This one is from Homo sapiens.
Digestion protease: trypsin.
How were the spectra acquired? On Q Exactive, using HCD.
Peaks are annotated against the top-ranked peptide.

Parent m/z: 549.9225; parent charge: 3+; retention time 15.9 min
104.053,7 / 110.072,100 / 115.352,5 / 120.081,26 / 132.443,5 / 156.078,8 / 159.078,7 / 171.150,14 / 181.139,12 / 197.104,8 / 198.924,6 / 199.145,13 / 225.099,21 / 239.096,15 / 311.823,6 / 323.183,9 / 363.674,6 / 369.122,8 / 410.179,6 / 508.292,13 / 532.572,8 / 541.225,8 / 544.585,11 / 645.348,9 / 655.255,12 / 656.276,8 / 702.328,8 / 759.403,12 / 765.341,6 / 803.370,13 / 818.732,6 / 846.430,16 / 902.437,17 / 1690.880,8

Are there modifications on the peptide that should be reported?
Reportable modification: yes; a heavy SILAC label on R14.

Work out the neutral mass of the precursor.
Taking the proton mass 1.00728 off the m/z and then multiplying by 3 gives 1646.746 Da.

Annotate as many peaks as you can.
imm(M) = 104.053 | imm(H) = 110.072 | imm(F) = 120.081 | internal SA = 159.078 | y1 = 181.139 | a2 = 197.104 | b2 = 225.099 | y5++ = 323.183 | b4 = 410.179 | y4 = 508.292 | b5 = 541.225 | y5 = 645.348 | b6 = 655.255 | y6 = 759.403 | y7 = 846.430

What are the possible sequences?
HSANMNFSNHNNVR(+6.02) (high)

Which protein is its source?
Erbin (ERBIN, Q96RT1), residues 1024 to 1037.

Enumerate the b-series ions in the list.
b2, b4, b5 and b6.